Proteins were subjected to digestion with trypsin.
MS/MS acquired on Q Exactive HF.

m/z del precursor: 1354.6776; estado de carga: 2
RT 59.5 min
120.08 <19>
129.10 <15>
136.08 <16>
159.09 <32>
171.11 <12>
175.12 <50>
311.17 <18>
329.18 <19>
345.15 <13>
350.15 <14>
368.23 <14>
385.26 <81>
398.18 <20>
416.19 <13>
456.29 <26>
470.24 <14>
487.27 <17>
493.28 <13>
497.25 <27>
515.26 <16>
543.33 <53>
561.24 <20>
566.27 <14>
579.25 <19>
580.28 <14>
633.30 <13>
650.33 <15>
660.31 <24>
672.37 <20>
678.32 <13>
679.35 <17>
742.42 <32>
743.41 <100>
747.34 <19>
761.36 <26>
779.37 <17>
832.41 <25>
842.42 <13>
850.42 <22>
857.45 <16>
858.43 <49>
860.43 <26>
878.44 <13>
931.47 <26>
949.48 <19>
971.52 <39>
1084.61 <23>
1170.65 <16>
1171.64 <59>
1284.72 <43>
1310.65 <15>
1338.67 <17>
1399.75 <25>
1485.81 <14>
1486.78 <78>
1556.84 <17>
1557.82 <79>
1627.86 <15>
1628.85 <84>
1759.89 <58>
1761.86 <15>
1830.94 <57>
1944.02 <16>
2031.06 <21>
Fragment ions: y1 (175.12) | y3 (385.26) | y4 (456.29) | y5 (543.33) | y6 (672.37) | y7 (743.41) | y8 (858.43) | y9 (971.52) | y10 (1084.61) | y11 (1171.64) | y12 (1284.72) | y13 (1399.75) | y14 (1486.78) | y15 (1557.82) | y16 (1628.85) | y17 (1759.89) | y18 (1830.94) | y19 (1944.02) | y20 (2031.06) | b2 (171.11) | b4 (329.18) | b5 (515.26) | b6 (678.32) | b8 (878.44) | b9 (949.48) | y3-17 (368.23) | b4-18 (311.17) | b5-18 (497.25) | b6-18 (660.31) | b7-18 (747.34) | b8-18 (860.43) | b9-18 (931.47) | a5 (487.27) | int WY (350.15) | int AGTW (416.19) | Y immonium (136.08) | W immonium (159.09)
Assignment: VAGTWYSLAMAASDISLLDAQ[Deamidated]SAPLR
Probability correct: 99%
PTMs: deamidation on Q21 | Chemical formula: C120H190N30O39S | Calculated monoisotopic mass: 2707.3527 Da | Bonds covered: 22 of 25 | Precursor neutral mass: 2707.341 Da | Order taken from the database: V1-A2, G3-T4, P24-L25